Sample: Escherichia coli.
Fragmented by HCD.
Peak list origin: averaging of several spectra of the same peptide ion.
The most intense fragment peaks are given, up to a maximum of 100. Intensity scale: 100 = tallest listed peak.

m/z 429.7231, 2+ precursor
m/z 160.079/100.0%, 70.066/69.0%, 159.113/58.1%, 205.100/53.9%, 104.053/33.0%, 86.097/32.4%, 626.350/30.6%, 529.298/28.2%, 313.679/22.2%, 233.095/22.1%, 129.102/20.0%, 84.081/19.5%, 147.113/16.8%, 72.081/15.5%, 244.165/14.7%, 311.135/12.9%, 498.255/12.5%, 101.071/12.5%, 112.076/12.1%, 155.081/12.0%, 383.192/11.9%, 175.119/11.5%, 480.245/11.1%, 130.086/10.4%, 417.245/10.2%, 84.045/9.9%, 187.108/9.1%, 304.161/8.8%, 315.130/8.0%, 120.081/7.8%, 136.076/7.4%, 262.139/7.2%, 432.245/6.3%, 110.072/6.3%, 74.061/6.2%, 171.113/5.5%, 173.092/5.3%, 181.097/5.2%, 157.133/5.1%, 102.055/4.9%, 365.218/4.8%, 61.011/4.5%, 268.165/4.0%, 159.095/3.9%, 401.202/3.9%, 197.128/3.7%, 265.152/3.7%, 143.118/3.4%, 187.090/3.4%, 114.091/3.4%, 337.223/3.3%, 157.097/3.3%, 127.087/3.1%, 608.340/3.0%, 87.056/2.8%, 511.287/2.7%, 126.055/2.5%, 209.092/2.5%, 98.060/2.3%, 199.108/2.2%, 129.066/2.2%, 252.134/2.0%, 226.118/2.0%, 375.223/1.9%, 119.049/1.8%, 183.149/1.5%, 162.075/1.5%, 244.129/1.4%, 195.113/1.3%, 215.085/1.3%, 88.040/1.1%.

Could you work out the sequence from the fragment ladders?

Precursor record: m/z 429.7231 | charge 2+ | neutral mass 857.432 Da.

y series (read from the C-terminus; start 19.018, water plus a proton):
y1 147.113: +128.095 = K
y2 262.139: +115.026 = D
y3 375.223: +113.084 = L/I
y4 432.245: +57.022 = G
y5 529.298: +97.053 = P
y6 626.350: +97.052 = P
What remains between the final y ion and the whole peptide (MH+)? 232.09 = maybe M + T; order not shown

These singly charged ions give only part of the sequence: <232.09>PPGLDK. Leu and Ile weigh the same, so both are written L.

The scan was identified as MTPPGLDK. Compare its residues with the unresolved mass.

The gap of 232.09 is MT, calculated 232.088.
Its calculated mass is 857.432 Da, and the precursor gives 857.432.

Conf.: 99%
Identified fragments: y1 147.11, y2 262.14, y3 375.22, y4 432.25, y5 529.30, y5(2+) 265.15, y6 626.35, y6(2+) 313.68, b2 233.10, y1-18 129.10, y1-17 130.09, y2-18 244.13, y5-18 511.29, y6-18 608.34, b2-18 215.09, a2 205.10, int. PG-28 127.09, int. GL-28 143.12, int. PG 155.08, int. GL 171.11, int. TP-18 181.10, int. PP 195.11, int. TP 199.11, int. PPG 252.13, int. PGL 268.17, int. PPGL 365.22, int. PGLD 383.19, int. PPGLD 480.25, imm. P 70.07, imm. T 74.06, imm. K-17 84.08, imm. L/I 86.10, imm. D 88.04, imm. M 104.05